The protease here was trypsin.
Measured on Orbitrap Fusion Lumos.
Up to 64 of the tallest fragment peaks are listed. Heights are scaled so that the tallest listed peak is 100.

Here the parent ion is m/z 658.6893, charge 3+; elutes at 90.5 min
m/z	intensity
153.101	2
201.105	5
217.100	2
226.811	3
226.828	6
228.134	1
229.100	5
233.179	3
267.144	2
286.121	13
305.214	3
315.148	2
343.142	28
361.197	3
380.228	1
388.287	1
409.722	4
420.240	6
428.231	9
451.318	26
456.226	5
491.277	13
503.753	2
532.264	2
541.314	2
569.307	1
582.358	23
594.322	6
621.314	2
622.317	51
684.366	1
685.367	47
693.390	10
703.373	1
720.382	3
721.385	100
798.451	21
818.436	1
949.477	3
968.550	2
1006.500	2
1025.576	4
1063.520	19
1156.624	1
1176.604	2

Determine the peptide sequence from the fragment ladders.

Given a precursor m/z of 658.6893 and a charge of 3+, the neutral mass equals 1973.046 Da.

y ions: C-terminus first, starting mass water plus a proton (19.018):
y1 451.318: +432.300 = K(+304.21)
y2 582.358: +131.040 = M
y3 685.367: +103.009 = C
y4 798.451: +113.084 = L/I
y6 968.550: +170.099 = a gap that could be A + V, or G + L/I
y7 1025.576: +57.026 = G
y8 1156.624: +131.048 = M
From the last y ion to the whole peptide (MH+): 817.43 = a gap, not read here

The b series is read from the N-terminus and starts from a proton (1.007):
b1 420.240: +419.233 = D with the terminal +304.21
b2 491.277: +71.037 = A
b3 622.317: +131.040 = M
b4 721.385: +99.068 = V
b5 818.436: +97.051 = P
b6 949.477: +131.041 = M
b7 1006.500: +57.023 = G
b8 1063.520: +57.020 = G
b9 1176.604: +113.084 = L/I

The assignment is [TMTpro]-DAMVPMGGLLCMK[TMTpro], and calculation gives its mass as 1973.047 Da. Note that the steps do not separate L from I.

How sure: confident, 99%
Assignments: int(PM-CO) at 201.105; int(LC) at 217.100; int(GGL) at 228.134; int(PM) at 229.100; int(PMG) at 286.121; cleaved tag at 305.214; int(PMGG) at 343.142; b1 at 420.240; y1 at 451.318; int(PMGGL) at 456.226; b2 at 491.277; int(PMGGLL) at 569.307; y2 at 582.358; a3 at 594.322; b3 at 622.317; y3 at 685.367; a4 at 693.390; b4-H2O at 703.373; b4 at 721.385; y4 at 798.451; b5 at 818.436; b6 at 949.477; y6 at 968.550; b7 at 1006.500; y7 at 1025.576; b8 at 1063.520; y8 at 1156.624; b9 at 1176.604